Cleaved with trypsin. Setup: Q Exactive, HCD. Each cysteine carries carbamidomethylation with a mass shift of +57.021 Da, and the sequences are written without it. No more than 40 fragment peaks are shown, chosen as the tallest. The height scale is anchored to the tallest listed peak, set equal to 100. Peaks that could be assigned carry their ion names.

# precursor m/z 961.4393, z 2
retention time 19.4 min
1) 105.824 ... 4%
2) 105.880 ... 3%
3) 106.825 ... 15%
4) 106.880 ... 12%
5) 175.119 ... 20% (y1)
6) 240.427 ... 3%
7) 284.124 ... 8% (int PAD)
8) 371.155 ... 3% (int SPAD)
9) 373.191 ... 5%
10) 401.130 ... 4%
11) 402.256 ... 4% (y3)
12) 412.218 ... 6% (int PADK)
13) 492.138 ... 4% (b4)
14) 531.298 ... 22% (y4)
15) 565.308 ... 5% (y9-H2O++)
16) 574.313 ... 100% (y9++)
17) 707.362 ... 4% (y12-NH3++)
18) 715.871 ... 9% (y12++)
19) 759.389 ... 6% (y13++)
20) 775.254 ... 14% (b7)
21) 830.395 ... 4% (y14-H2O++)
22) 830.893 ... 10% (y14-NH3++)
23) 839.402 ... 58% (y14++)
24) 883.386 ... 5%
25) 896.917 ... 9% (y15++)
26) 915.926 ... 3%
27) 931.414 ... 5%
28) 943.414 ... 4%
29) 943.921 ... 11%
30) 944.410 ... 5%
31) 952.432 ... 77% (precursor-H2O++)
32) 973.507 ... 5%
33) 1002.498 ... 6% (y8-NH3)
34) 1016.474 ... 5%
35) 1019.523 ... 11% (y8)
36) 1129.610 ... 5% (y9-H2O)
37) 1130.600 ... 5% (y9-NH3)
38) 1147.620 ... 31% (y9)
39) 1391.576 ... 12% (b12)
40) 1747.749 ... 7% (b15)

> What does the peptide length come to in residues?
Length: 16 residues.

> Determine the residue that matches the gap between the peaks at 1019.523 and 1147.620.
It works out to 128.097, which fits lysine (K) (residue mass 128.095).

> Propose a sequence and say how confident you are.
EDCSPADKPYIDEARR
Reliability: secure